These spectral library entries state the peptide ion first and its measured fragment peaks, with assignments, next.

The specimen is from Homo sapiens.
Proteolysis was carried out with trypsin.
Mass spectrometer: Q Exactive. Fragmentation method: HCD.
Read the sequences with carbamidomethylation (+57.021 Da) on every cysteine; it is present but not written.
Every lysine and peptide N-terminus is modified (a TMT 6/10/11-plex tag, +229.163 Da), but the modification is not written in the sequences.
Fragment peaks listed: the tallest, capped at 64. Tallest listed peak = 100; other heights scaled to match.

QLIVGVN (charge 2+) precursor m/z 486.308
<mz>120.081</mz><i>3</i>
<mz>133.061</mz><i>46</i> y1
<mz>136.076</mz><i>3</i>
<mz>157.097</mz><i>4</i> VG internal
<mz>173.149</mz><i>3</i>
<mz>175.119</mz><i>3</i>
<mz>199.181</mz><i>2</i>
<mz>215.103</mz><i>2</i> y2-NH3
<mz>230.170</mz><i>18</i> tag ion
<mz>232.129</mz><i>2</i> y2
<mz>245.181</mz><i>3</i>
<mz>247.197</mz><i>1</i>
<mz>248.181</mz><i>5</i>
<mz>255.145</mz><i>3</i>
<mz>272.171</mz><i>2</i>
<mz>274.207</mz><i>12</i>
<mz>278.704</mz><i>4</i>
<mz>292.702</mz><i>2</i>
<mz>330.234</mz><i>11</i> a1
<mz>343.254</mz><i>2</i>
<mz>357.226</mz><i>2</i>
<mz>358.228</mz><i>53</i> b1
<mz>376.275</mz><i>6</i>
<mz>380.231</mz><i>2</i>
<mz>436.773</mz><i>2</i>
<mz>443.318</mz><i>14</i> a2
<mz>458.280</mz><i>5</i>
<mz>470.305</mz><i>4</i>
<mz>471.313</mz><i>100</i> b2
<mz>471.348</mz><i>1</i>
<mz>473.328</mz><i>1</i>
<mz>498.340</mz><i>2</i>
<mz>529.317</mz><i>5</i>
<mz>546.381</mz><i>2</i>
<mz>556.402</mz><i>13</i> a3
<mz>557.812</mz><i>2</i>
<mz>573.320</mz><i>2</i>
<mz>574.323</mz><i>3</i>
<mz>583.398</mz><i>2</i>
<mz>584.397</mz><i>80</i> b3
<mz>612.428</mz><i>2</i>
<mz>617.364</mz><i>1</i>
<mz>644.355</mz><i>2</i>
<mz>645.359</mz><i>4</i>
<mz>655.470</mz><i>3</i> a4
<mz>683.465</mz><i>27</i> b4
<mz>712.494</mz><i>3</i> a5
<mz>739.486</mz><i>2</i>
<mz>740.487</mz><i>51</i> b5
<mz>744.428</mz><i>2</i>
<mz>811.564</mz><i>3</i>
Certainty: 95%